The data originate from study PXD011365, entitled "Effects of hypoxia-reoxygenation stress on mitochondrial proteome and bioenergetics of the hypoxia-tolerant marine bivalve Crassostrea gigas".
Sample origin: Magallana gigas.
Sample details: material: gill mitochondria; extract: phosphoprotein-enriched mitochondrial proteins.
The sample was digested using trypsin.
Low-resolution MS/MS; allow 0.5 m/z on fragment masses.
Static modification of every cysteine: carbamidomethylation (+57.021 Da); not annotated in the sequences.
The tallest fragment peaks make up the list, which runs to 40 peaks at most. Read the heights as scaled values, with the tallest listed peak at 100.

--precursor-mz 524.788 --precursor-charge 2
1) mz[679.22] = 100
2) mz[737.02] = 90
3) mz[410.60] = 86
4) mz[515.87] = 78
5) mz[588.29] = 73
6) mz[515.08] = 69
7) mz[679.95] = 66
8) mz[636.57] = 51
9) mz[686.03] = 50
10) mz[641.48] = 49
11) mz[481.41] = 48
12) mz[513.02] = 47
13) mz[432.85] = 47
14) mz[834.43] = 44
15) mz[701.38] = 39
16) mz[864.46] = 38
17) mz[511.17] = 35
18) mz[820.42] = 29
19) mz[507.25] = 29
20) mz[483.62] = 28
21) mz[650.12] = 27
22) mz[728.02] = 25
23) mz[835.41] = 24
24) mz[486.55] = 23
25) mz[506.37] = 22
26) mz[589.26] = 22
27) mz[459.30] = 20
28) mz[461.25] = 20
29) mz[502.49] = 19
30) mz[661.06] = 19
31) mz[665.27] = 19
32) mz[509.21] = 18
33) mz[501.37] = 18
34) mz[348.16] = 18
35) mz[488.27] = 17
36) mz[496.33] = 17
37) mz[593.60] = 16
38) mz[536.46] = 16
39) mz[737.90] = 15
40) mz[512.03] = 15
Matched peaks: y4 459.30, y5 +E 588.29, y6 +L 701.38, y7 +Y 864.46, y7^2 432.85, y8^2 +P 481.41, b3 +SPY 348.16, b4 +L 461.25, parent-H2O^2 515.87, y5 isotope 589.26
Peptide call: SPYLEALQK
Confidence: 0.99
Alternative assignments: none in contention
Theoretical neutral mass: 1047.5601 Da; Bond coverage: 5 of 8; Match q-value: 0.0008; Residues the ladder does not order: A6-K9